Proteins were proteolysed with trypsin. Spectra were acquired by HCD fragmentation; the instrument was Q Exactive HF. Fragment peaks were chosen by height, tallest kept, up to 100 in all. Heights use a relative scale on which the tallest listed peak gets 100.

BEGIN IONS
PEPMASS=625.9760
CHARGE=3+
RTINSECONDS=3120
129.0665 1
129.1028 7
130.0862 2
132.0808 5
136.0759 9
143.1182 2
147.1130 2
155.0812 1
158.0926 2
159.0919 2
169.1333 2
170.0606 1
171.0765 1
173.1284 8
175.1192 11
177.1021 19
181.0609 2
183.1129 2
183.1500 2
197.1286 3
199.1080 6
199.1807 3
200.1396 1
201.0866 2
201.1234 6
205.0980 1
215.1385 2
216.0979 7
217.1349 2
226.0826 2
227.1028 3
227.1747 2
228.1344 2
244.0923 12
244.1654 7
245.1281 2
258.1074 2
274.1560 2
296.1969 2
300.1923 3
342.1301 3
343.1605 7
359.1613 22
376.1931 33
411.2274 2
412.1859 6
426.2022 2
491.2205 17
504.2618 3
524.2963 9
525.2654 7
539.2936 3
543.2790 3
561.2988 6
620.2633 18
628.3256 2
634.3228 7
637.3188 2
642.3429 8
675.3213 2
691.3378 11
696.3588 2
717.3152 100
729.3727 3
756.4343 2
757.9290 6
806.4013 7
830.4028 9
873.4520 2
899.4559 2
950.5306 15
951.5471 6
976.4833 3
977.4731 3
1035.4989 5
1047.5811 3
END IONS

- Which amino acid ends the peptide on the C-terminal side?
  That is arginine (R).

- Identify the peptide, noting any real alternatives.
  NEVSLVAEGFLPEDGSGR 0.99

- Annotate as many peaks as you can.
  717.32 y7, 376.19 y4, 359.16 y7^2, 177.10 internal GF-CO, 620.26 y6, 491.22 y5, 244.09 b2, 175.12 y1, 830.40 y8, 642.34 b6, 173.13 internal SL-CO, 343.16 b3, 525.27 b5-H2O, 216.10 a2, 412.19 b4-H2O, 199.11 internal PE-CO, 201.12 internal SL, 543.28 b5, 977.47 y9, 342.13 internal PED, 300.19 internal VSL, 227.10 internal PE, 201.09 internal AE, 696.36 b7-NH3, 258.11 internal AEG, 226.08 b2-H2O, 183.11 internal SL-H2O, 158.09 y1-NH3, 205.10 internal GF

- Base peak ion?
  Peak at m/z 717.3152, assigned y7: the last 7 residues (PEDGSGR), charge 1+.

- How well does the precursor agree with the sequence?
  Referenced to the computed m/z of 625.9743, the error is +2.7 ppm.

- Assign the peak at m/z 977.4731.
  The ion y9 accounts for m/z 977.4731: the last 9 residues (FLPEDGSGR), charge 1+.

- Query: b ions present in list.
  b2, b3, b5 and b6.